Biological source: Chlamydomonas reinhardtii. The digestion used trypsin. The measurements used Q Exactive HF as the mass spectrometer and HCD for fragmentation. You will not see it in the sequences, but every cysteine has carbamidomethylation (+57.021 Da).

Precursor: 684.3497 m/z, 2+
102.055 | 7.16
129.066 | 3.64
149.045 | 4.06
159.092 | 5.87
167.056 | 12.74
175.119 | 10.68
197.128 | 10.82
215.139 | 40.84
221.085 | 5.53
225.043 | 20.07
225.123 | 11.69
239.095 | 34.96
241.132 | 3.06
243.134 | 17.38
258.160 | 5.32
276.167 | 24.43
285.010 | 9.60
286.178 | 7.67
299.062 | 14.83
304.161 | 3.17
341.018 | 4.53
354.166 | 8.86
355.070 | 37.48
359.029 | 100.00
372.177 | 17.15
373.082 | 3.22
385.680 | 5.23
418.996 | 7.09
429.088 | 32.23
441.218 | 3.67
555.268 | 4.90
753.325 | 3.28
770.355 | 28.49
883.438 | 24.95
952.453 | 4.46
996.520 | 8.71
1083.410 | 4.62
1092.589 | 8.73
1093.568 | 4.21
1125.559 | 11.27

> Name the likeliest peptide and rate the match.
EIEILSQNHER
Reliability: almost certain, 99%

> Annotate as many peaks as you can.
[(175.119, "y1 +R"), (304.161, "y2 +E"), (441.218, "y3 +H"), (555.268, "y4 +N"), (770.355, "y6 +SQ"), (385.680, "y6(2+)"), (883.438, "y7 +L"), (996.520, "y8 +I"), (1125.559, "y9 +E"), (243.134, "b2 +EI"), (372.177, "b3 +E"), (753.325, "y6-NH3"), (225.123, "b2-H2O"), (354.166, "b3-H2O"), (102.055, "a1"), (215.139, "a2")]